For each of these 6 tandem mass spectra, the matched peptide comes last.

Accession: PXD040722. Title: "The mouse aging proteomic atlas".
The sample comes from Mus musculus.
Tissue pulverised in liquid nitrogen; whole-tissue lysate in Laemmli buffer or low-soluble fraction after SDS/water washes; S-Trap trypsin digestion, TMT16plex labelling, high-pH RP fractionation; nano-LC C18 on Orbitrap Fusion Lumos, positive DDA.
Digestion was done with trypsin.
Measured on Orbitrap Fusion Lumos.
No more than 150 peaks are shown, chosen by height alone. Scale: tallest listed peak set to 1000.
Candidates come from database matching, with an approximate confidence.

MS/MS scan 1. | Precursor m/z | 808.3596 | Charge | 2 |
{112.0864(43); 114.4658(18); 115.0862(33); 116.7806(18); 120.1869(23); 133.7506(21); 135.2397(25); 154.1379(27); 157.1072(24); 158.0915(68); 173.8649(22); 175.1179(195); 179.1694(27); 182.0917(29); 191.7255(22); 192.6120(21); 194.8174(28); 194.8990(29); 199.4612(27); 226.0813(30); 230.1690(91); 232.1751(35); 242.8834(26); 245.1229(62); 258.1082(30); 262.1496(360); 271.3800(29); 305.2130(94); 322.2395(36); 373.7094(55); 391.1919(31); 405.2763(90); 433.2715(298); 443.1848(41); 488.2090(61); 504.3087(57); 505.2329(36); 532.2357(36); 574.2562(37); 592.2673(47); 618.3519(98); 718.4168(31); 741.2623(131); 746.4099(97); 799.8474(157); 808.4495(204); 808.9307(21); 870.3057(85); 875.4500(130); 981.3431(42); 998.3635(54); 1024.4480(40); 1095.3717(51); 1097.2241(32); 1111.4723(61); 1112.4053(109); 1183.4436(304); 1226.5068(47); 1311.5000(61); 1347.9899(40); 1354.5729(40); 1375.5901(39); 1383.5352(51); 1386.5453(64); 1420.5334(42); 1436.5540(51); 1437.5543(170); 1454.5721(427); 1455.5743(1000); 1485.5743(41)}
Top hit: [+304.2071]-QANQEC[+45.9877]SNESR
Conf.: probable, 90%
Observed mass: 1614.705 Da
Peak annotations: y2 (262.15), y10 (1183.44), b1 (433.27), y1 (175.12), p-17^2 (799.85), y6 (741.26), b5 (875.45), y9 (1112.41), b3 (618.35), b4 (746.41), intact tag (305.21), a1 (405.28), y7 (870.31), y1-17 (158.09), y2-17 (245.12), b7 (1111.47), y4-17 (488.21), b2 (504.31), y8 (998.36), y9-17 (1095.37), y5 (592.27), imm R-17 (112.09), y8-17 (981.34), int ANQE (443.18), b9 (1354.57), b6 (1024.45), y5-18 (574.26), y4 (505.23), a4 (718.42), y3 (391.19), int QE (258.11), y1-18 (157.11)

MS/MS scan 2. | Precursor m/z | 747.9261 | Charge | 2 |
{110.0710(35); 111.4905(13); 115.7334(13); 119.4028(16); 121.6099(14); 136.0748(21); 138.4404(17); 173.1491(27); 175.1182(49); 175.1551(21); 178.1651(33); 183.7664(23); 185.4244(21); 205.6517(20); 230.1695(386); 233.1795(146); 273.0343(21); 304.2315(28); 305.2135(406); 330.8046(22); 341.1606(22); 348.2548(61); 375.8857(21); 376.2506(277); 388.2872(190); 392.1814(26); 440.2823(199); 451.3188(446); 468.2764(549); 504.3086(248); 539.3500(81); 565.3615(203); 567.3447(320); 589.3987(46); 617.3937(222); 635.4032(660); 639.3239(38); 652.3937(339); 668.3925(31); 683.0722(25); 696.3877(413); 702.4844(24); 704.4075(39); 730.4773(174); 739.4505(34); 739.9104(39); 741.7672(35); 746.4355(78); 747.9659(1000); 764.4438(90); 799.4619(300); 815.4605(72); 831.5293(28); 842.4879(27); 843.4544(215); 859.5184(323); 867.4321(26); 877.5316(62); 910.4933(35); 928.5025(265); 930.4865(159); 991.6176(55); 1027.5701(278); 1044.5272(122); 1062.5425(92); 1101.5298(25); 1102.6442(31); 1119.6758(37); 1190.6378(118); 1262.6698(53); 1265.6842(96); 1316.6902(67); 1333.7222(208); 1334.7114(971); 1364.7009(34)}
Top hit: [TMTpro]-YVEFSNK[TMTpro]
Conf.: confident, 99%
Theoretical neutral mass: 1493.8375 Da | Error: +0.1 ppm | Bonds covered: 6 of 6 | Observed mass: 1493.838 Da
Peak annotations: b1 (468.28), y1 (451.32), b3 (696.39), intact tag (305.21), y3 (652.39), b2 (567.34), y4 (799.46), y6 (1027.57), y5 (928.50), b4 (843.45), y2 (565.36), a1 (440.28), b5 (930.49), b6 (1044.53), a2 (539.35), a4 (815.46), y5-18 (910.49), a3 (668.39), imm Y (136.07)

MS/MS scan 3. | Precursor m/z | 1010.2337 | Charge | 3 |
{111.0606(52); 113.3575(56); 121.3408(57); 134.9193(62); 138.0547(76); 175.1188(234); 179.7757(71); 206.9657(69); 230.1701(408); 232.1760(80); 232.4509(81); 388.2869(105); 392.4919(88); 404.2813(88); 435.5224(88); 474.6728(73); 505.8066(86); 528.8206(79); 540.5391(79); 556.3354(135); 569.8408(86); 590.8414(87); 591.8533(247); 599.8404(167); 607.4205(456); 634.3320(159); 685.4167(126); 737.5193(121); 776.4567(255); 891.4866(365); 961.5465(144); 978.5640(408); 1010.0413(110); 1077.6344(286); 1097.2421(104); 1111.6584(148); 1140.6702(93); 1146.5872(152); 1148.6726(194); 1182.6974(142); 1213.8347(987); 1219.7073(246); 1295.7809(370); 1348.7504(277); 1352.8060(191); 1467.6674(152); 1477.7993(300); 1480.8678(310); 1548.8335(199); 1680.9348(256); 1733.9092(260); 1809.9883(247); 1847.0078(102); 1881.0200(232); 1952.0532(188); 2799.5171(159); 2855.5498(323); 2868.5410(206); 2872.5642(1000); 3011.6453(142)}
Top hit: [TMTpro]-K[TMTpro]SGETALGQAEEAAVGQADK[TMTpro]R
Conf.: confident, 99%
Theoretical neutral mass: 3027.6771 Da | Error: +0.7 ppm | Bonds covered: 15 of 20 | Observed mass: 3027.679 Da
Peak annotations: y2 (607.42), y6 (978.56), b7 (1295.78), b9 (1480.87), y11 (1477.80), y7 (1077.63), y10 (1348.75), y14 (1733.91), b11 (1680.93), b10^2 (776.46), b6^2 (591.85), b12 (1809.99), y9 (1219.71), y1 (175.12), b13 (1881.02), y12 (1548.83), y8 (1148.67), b8 (1352.81), b14 (1952.05), y20^2 (1146.59), b5 (1111.66), y6-17 (961.55), b6 (1182.70), b5^2 (556.34), b1 (737.52), y15 (1847.01), b4^2 (505.81)

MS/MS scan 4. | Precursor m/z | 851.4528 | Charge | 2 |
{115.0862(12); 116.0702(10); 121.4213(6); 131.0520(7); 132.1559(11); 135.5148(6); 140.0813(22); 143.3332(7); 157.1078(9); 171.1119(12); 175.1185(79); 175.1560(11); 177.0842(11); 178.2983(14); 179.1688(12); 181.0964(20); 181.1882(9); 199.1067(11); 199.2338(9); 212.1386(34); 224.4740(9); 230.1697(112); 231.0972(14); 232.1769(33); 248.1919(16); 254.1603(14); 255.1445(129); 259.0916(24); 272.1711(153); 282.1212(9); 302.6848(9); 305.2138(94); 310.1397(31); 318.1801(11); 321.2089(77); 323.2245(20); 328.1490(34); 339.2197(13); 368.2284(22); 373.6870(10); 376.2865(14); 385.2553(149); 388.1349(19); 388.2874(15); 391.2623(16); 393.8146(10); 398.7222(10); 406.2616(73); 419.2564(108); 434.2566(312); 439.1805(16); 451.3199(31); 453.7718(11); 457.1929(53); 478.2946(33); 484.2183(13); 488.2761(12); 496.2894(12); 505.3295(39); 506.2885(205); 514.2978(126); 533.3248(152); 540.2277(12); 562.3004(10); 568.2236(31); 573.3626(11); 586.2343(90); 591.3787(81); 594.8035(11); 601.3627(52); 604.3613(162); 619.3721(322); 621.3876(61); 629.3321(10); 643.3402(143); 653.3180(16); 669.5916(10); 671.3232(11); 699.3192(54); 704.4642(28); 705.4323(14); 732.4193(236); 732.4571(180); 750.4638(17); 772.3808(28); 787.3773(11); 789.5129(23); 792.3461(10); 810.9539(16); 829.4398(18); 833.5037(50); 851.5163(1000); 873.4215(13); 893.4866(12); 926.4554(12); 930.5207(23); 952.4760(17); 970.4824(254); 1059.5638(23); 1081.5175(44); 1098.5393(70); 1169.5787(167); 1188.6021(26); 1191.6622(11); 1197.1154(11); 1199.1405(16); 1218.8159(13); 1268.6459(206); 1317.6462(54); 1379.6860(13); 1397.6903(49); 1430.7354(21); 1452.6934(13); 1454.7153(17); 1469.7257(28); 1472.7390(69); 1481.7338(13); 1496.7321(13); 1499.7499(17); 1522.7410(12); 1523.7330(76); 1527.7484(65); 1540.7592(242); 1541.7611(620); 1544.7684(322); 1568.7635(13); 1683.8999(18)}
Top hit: [TMTpro]-EVAQPTEEELPR
Conf.: confident, 99%
Theoretical neutral mass: 1700.8906 Da | Error: +0.3 ppm | Bonds covered: 11 of 11 | Observed mass: 1700.891 Da
Peak annotations: b1 (434.26), y8 (970.48), b4 (732.42), y11 (1268.65), y10 (1169.58), b3 (604.36), y2 (272.17), b2 (533.32), y3 (385.26), y5 (643.34), y2-17 (255.14), y4 (514.30), intact tag (305.21), int PTEEE (586.23), y1 (175.12), a1 (406.26), y9 (1098.54), b9 (1317.65), int PTEEEL (699.32), int PTEE (457.19), y9-17 (1081.52), a2 (505.33), int PTE (328.15), int PTE-18 (310.14), y6 (772.38), b8 (1188.60), int EE (259.09), b6 (930.52), b7 (1059.56), y3-17 (368.23), b10 (1430.74), int PT-18 (181.10), int EEE (388.13), y8-18 (952.48), y2-18 (254.16), int TE (231.10), y7 (873.42), int VA (171.11), y4-18 (496.29), int PT (199.11), y1-18 (157.11)

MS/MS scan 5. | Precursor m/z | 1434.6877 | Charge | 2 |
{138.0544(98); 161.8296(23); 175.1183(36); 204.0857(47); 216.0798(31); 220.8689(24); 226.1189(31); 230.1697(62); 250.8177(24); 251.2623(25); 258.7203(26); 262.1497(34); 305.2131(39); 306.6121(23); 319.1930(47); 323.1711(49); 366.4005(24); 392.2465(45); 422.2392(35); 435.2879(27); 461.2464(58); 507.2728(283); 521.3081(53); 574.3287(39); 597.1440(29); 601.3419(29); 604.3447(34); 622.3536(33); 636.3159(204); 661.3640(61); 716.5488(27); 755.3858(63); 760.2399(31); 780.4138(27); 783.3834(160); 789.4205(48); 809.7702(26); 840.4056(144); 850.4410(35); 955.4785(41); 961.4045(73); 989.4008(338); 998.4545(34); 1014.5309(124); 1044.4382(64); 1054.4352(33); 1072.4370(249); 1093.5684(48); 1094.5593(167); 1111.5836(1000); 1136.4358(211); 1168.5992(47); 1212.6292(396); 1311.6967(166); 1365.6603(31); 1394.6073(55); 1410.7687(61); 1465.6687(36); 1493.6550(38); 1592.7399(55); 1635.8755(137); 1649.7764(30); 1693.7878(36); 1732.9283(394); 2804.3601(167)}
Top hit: [+304.2071]-SDEFGC[+45.9877]M[+15.9949]PPQVVTPPQQSIQASR
Conf.: probable, 90%
Observed mass: 2867.361 Da
Peak annotations: y10 (1111.58), y11 (1212.63), y16 (1732.93), b6 (989.40), b2 (507.27), b7-64 (1072.44), b7 (1136.44), b3 (636.32), y10-17 (1094.56), y12 (1311.70), b4 (783.38), b5 (840.41), y15 (1635.88), y9 (1014.53), a6 (961.40), a4 (755.39), y13 (1410.77), y6 (661.36), y4 (461.25), b12-64 (1592.74), b10-64 (1394.61), int PPQVV (521.31), int PPQ (323.17), y10-18 (1093.57), y7 (789.42), b1 (392.25), y5 (574.33), intact tag (305.21), b13-64 (1693.79), y1 (175.12), int PPQV (422.24), y2 (262.15), int PPQVVT (622.35), int PQ (226.12)

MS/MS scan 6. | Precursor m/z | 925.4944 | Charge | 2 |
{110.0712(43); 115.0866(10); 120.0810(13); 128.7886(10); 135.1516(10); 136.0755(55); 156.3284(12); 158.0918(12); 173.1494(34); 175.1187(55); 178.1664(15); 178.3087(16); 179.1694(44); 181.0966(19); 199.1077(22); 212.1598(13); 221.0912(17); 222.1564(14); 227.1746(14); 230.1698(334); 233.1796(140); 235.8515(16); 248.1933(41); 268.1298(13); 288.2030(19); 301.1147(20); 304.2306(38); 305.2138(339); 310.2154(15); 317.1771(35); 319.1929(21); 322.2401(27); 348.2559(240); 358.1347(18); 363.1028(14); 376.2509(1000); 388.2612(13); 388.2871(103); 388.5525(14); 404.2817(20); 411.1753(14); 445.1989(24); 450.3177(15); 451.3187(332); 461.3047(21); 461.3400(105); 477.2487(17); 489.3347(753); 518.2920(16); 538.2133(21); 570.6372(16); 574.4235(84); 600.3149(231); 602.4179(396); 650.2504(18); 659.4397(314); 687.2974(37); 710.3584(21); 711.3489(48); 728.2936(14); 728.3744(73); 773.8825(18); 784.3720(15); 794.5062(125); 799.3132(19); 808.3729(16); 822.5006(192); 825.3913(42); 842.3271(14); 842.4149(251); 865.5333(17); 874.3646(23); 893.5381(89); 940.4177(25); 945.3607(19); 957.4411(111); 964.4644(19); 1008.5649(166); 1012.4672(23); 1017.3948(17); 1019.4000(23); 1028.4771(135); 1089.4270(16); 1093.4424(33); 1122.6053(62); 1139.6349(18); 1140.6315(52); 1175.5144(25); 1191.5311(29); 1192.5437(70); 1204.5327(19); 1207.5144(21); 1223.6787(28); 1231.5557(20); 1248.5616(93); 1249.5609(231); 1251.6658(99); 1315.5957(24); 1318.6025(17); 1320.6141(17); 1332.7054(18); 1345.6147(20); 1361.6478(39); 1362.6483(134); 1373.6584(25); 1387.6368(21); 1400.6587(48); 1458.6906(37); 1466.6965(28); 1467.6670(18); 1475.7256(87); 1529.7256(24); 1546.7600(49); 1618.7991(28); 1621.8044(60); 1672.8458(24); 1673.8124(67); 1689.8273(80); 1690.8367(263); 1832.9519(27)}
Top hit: [+304.2071]-ALLGYADNQC[+45.9877]K[+304.2071]
Conf.: probable, 90%
Observed mass: 1848.974 Da
Peak annotations: b1 (376.25), b2 (489.33), b3 (602.42), intact tag (305.21), y1 (451.32), b4 (659.44), y4 (842.41), a1 (348.26), y2 (600.31), b5 (822.50), b7 (1008.56), y6 (1028.48), a5 (794.51), y5 (957.44), a2 (461.34), y8 (1248.56), b6 (893.54), a3 (574.42), y3 (728.37), b8 (1122.61), imm Y (136.08), y3-17 (711.35), y4-17 (825.39), y9 (1361.65), y7 (1191.53), y5-17 (940.42), y3-18 (710.36), int ADN (301.11), int DNQ (358.13), int GY (221.09), int LL (227.17), reporter (135.15)